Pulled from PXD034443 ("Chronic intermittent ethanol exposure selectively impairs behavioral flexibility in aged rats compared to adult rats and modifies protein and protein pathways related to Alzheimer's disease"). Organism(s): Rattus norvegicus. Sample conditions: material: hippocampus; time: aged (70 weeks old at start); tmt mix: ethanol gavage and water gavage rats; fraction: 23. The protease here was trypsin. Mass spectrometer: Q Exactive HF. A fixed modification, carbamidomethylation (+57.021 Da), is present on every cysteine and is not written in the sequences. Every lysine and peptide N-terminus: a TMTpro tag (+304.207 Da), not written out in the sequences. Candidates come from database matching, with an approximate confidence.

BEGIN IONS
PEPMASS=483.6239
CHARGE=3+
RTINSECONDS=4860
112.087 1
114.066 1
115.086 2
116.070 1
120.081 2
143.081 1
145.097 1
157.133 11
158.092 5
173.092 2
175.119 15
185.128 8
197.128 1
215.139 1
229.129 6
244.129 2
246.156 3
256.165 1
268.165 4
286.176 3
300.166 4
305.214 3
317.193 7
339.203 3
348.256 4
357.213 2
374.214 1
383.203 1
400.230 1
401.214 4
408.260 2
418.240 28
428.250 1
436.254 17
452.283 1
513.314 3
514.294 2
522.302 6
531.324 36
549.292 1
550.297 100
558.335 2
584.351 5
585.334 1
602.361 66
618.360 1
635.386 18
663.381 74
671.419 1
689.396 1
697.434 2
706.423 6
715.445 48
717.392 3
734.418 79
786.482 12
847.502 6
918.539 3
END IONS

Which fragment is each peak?
175.119 [y1+ +R]; 246.156 [y2+ +A]; 317.193 [y3+ +A]; 418.240 [y4+ +T]; 531.324 [y5+ +L]; 602.361 [y6+ +A]; 715.445 [y7+ +I]; 786.482 [y8+ +A]; 436.254 [b1+ +M]; 550.297 [b2+ +N]; 663.381 [b3+ +L]; 734.418 [b4+ +A]; 847.502 [b5+ +I]; 918.539 [b6+ +A]; 158.092 [y1-NH3+]; 229.129 [y2-NH3+]; 300.166 [y3-NH3+]; 400.230 [y4-H2O+]; 401.214 [y4-NH3+]; 513.314 [y5-H2O+]; 514.294 [y5-NH3+]; 584.351 [y6-H2O+]; 585.334 [y6-NH3+]; 697.434 [y7-H2O+]; 717.392 [b4-NH3+]; 408.260 [a1+]; 522.302 [a2+]; 635.386 [a3+]; 706.423 [a4+]; 115.086 [internal AA-CO]; 143.081 [internal AA]; 145.097 [internal TA-CO]; 157.133 [internal LA-CO]; 173.092 [internal TA]; 185.128 [internal LA]; 197.128 [internal LT-H2O]; 215.139 [internal LT]; 244.129 [internal TAA]; 256.165 [internal AIA]; 268.165 [internal ALT-H2O]; 286.176 [internal ALT]; 357.213 [internal ALTA]; 112.087 [imm R-NH3]; 305.214 [cleaved tag]

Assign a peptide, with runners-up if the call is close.
- MNLAIALTAAR (prob. 99%)

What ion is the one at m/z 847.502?
What appears at m/z 847.502 is b5+, namely the first 5 residues (MNLAI), charge 1+.

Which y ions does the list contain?
y1, y2, y3, y4, y5, y6, y7 and y8.